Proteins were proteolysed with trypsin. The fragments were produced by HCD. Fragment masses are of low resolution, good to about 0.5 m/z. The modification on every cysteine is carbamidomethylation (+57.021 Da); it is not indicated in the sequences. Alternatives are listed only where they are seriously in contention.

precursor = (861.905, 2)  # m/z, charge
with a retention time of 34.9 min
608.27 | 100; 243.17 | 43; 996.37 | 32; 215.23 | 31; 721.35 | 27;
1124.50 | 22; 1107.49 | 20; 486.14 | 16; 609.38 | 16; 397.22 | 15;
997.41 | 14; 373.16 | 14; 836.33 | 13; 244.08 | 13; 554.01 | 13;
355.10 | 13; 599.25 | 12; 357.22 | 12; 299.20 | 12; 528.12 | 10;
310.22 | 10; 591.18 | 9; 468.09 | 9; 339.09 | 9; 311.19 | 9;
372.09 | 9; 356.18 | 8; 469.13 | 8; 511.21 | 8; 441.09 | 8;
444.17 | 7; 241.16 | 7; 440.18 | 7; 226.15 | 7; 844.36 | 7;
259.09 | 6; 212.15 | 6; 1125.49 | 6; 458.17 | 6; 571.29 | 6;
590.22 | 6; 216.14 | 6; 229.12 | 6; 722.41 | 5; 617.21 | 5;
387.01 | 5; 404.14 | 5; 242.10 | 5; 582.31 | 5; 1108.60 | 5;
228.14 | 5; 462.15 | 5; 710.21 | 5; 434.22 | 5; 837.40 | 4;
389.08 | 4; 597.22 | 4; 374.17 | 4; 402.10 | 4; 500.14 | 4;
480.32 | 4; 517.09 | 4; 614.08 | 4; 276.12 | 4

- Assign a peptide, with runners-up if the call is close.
  IEENLQCDLPNSYK
Chance of being right: 99%
Next best: nothing close

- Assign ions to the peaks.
  310.22 -> y2; 397.22 -> y3; 511.21 -> y4; 608.27 -> y5; 721.35 -> y6; 836.33 -> y7; 996.37 -> y8; 1124.50 -> y9; 243.17 -> b2; 372.09 -> b3; 486.14 -> b4; 599.25 -> b5; 590.22 -> y5-H2O; 591.18 -> y5-NH3; 1107.49 -> y9-NH3; 355.10 -> b3-NH3; 468.09 -> b4-H2O; 582.31 -> b5-NH3; 710.21 -> b6-NH3; 215.23 -> a2; 458.17 -> a4; 571.29 -> a5; 609.38 -> y5 M+1; 722.41 -> y6 M+1; 837.40 -> y7 M+1; 997.41 -> y8 M+1; 1108.60 -> y9-NH3 M+1; 1125.49 -> y9 M+1

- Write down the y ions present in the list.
  y2, y3, y4, y5, y6, y7, y8 and y9.

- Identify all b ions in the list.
  b2, b3, b4 and b5.

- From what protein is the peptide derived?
  Immunity protein YobK (yobK, O34596), residues 31 to 44.